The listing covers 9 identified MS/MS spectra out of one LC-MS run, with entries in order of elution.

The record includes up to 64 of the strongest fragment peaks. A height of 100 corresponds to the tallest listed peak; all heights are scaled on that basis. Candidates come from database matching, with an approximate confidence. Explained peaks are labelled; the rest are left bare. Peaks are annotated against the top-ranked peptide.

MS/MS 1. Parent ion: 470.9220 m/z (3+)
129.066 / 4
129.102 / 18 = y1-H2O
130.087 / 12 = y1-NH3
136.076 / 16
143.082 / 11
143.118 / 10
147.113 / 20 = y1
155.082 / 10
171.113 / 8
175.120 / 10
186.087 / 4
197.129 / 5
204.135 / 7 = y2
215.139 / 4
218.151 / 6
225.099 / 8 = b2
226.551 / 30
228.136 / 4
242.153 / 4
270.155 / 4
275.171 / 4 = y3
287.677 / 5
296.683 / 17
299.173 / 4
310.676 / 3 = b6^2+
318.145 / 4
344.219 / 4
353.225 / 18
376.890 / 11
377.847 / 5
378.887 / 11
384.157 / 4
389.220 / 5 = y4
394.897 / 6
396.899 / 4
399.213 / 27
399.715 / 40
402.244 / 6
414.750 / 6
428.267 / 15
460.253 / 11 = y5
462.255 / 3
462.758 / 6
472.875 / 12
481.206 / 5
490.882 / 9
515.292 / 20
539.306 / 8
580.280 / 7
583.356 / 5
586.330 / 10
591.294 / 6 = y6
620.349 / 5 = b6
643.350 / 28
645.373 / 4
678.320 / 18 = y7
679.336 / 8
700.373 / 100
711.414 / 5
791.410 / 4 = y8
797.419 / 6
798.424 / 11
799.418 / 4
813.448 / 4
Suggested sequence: HSKPGLLSMANAGK (0.90)
Modified residues: none | Neutral mass: 1409.744 Da
Probable co-eluting peptide: AGLGGASPVGR [z=2] - 129.066 [b2]; 175.120 [y1]; 242.153 [b3]; 299.173 [b4]; 515.292 [y5]; 586.330 [y6]; 643.350 [y7]; 700.373 [y8]

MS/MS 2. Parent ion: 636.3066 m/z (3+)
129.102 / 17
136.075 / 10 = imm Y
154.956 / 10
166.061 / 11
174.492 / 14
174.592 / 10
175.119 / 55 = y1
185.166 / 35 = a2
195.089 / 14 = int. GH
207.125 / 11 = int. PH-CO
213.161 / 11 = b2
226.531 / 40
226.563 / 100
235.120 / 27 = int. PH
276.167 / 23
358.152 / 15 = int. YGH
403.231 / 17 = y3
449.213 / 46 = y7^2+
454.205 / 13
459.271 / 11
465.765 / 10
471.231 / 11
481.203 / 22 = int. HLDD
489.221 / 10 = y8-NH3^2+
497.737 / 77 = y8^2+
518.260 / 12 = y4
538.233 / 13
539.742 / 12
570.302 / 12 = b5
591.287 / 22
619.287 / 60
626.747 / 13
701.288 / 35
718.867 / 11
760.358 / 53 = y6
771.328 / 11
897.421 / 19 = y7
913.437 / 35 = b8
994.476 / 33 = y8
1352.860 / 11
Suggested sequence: IVYGHLDDPHNQDIDR (0.99)
Modified residues: none | Neutral mass: 1905.898 Da

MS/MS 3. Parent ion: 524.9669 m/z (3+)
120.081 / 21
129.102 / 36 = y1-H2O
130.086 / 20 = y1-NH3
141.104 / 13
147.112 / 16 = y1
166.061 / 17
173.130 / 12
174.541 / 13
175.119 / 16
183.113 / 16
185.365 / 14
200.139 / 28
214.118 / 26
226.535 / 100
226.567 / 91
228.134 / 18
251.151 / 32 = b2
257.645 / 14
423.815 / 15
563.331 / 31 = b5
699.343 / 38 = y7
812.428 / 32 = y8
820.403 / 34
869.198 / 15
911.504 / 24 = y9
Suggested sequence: LHVNVVVIGHVDSGK (0.90)
Modified residues: none | Neutral mass: 1571.879 Da

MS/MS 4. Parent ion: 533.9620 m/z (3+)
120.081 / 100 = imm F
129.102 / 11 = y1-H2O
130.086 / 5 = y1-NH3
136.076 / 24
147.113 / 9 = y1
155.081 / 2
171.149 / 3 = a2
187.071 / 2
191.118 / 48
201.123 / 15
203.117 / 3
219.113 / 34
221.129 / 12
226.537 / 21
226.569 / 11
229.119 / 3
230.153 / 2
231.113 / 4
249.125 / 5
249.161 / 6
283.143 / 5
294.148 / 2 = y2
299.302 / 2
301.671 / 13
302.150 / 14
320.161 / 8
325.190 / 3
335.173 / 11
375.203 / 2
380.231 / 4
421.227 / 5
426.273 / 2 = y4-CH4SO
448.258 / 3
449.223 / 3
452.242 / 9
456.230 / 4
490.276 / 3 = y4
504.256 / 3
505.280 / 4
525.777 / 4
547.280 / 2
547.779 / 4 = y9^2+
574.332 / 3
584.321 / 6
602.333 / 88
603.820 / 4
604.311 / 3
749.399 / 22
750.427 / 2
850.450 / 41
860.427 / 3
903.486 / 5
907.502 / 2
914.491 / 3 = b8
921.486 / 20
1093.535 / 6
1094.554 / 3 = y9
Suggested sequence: VVGLHFFNPVPVM(+15.99)K (0.90)
Modified residues: oxidation on M13 | Neutral mass: 1598.864 Da
Probable co-eluting peptide: FATFPGIGMK [z=2] - 219.113 [b2]; 320.161 [b3]; 335.173 [y3]; 448.258 [y4]; 505.280 [y5]; 602.333 [y6]; 749.399 [y7]; 850.450 [y8]; 921.486 [y9]

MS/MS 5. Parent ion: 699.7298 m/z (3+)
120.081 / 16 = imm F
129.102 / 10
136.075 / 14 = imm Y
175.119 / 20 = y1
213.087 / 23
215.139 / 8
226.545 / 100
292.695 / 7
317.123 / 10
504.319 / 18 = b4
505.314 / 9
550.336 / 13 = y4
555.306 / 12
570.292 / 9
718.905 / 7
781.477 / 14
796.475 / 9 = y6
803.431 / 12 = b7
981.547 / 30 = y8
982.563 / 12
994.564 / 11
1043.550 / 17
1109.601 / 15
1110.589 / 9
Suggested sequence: KYLVPSDLTVGQFVYVIR (0.90)
Modified residues: none | Neutral mass: 2096.168 Da

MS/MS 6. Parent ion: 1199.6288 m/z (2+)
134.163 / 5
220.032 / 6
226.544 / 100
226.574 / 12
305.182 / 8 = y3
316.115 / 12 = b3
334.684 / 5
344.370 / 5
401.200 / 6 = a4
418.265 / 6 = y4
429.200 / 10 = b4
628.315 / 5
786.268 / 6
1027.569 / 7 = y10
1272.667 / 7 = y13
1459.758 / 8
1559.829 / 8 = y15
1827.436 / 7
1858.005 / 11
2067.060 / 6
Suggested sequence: AEDILPTVTWGTSPQDVVAITGK (0.90)
Modified residues: none | Neutral mass: 2397.243 Da

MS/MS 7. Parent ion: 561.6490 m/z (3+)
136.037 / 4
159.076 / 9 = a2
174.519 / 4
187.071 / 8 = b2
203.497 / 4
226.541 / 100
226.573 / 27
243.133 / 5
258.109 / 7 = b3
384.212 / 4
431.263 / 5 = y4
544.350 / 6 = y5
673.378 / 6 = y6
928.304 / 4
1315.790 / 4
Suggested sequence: DAAVEIAGGLLELGVQK (0.90)
Modified residues: none | Neutral mass: 1681.925 Da

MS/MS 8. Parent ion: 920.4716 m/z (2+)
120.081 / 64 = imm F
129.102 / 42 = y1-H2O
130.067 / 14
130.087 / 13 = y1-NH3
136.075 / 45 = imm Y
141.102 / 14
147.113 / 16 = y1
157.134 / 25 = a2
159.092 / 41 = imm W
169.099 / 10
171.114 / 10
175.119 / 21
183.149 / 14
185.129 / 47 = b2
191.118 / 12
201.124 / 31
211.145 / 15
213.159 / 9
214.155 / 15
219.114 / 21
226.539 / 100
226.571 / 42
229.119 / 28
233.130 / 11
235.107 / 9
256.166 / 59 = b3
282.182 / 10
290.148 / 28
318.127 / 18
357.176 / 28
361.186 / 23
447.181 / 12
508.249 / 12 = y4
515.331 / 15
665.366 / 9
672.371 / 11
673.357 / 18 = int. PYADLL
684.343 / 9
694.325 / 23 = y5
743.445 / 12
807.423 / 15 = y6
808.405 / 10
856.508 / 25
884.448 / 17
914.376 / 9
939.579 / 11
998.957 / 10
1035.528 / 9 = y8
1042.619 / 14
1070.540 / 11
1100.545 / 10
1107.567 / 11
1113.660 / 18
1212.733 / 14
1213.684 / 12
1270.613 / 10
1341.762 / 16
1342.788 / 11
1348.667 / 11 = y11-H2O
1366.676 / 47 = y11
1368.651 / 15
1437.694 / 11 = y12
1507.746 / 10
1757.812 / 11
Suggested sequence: AIAFAPYADLLWMETK (0.99)
Modified residues: none | Neutral mass: 1838.929 Da

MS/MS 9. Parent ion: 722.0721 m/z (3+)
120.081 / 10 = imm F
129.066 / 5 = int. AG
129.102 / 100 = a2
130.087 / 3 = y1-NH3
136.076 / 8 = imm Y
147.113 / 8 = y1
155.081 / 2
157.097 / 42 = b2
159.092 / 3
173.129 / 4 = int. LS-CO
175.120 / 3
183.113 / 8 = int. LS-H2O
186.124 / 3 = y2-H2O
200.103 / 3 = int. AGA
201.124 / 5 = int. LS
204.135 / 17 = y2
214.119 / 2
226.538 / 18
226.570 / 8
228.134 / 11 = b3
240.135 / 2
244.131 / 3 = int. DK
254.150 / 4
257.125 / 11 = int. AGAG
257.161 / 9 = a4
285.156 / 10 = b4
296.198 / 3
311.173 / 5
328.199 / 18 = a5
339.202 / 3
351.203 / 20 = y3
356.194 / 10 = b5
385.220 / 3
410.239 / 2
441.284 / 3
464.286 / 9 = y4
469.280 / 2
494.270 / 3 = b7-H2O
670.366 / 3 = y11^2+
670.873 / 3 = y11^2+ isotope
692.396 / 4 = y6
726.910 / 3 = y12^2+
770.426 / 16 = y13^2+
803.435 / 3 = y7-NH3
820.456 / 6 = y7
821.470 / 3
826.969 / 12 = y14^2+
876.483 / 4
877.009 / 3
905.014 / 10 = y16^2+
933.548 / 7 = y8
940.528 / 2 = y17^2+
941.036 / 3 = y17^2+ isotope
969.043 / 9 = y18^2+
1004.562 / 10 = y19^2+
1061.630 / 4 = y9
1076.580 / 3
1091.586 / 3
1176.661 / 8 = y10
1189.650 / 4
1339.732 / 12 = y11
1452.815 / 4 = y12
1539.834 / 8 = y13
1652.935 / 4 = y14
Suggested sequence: GVAGAGVLSLYDKLQEVLFGK (0.99)
Modified residues: none | Neutral mass: 2163.194 Da

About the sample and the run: Taxon: Fomitopsis pinicola. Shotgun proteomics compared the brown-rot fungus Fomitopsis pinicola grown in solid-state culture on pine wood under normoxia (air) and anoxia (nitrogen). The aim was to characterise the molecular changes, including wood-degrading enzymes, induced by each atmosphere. For digestion, trypsin was used. Acquisition instrument: Orbitrap Exploris 480.